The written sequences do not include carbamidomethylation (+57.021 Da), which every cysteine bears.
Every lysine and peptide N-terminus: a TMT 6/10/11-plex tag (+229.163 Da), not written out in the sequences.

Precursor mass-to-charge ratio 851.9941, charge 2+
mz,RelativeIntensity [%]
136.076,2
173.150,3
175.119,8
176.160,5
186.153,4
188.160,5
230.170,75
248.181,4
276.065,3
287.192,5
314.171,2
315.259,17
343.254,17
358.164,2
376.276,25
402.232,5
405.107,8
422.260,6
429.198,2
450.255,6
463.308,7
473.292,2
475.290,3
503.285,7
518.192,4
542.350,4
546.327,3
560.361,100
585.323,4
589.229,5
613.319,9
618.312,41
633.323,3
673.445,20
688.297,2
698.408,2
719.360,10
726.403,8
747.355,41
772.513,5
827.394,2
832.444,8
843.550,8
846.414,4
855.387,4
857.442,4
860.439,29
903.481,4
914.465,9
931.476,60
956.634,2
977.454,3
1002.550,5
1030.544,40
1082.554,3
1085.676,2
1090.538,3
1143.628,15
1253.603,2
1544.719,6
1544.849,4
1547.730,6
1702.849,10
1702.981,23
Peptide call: ICDEIAVIPSK [99%]
Theoretical neutral mass: 1701.9741 Da
Precursor mass error: -0.3 ppm
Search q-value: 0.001
Measured neutral mass: 1701.974 Da
Order not fixed by the main ion series: none
Assignments: 560.36 y3; 230.17 whole tag; 931.48 b6; 618.31 b3; 747.36 b4; 1030.54 b7; 860.44 b5; 376.28 y1; 1702.98 precursor; 673.45 y4; 343.25 b1; 315.26 a1; 1143.63 b8; 719.36 a4; 843.55 y6; 405.11 int. CDE; 832.44 a5; 463.31 y2; 503.29 b2; 772.51 y5; 1002.55 a7; 518.19 int. CDEI; 903.48 a6; 542.35 y3-H2O; 276.07 int. CD; 475.29 a2; 429.20 int. DEIA; 1085.68 y8; 956.63 y7; 358.16 int. DEI; 314.17 int. EIA

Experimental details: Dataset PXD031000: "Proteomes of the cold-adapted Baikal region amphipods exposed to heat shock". Recorded for this sample: organism: Eulimnogammarus verrucosus; material: whole body; mixed conditions: heat shock (24.6 °C, 24 h), control 6 °C before and after exposition, pooled reference. Peptides were generated by digestion with trypsin. The measurements were made on Q Exactive. Fragment m/z values are singly charged equivalents where a charge could be assigned, and as recorded otherwise.